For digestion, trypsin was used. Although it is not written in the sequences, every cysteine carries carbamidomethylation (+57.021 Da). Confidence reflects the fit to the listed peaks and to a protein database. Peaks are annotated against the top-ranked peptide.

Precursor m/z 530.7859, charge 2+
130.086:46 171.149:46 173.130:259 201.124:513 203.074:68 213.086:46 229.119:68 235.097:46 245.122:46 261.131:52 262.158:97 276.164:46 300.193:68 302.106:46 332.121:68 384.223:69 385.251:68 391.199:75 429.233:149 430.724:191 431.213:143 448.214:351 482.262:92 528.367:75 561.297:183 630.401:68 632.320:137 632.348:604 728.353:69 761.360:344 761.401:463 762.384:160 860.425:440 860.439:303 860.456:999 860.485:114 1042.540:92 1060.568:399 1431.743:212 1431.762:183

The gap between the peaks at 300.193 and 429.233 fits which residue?
Gap 129.040: glutamate (E), residue mass 129.043.

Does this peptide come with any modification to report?
Negative.

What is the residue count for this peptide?
Residue count: 10.

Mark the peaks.
391.199 y3 +ESR, 448.214 y4 +G, 561.297 y5 +L, 632.348 y6 +A, 860.439 y8 +VE, 430.724 y8++, 201.124 b2 +TV, 300.193 b3 +V, 429.233 b4 +E, 245.122 y2-NH3, 482.262 b5-H2O, 173.130 a2, 1060.568 prec

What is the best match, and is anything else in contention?
1. TVVEALGESR (confident)

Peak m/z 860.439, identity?
m/z 860.439 is identified as y8, representing the last 8 residues (VEALGESR), charge 1+.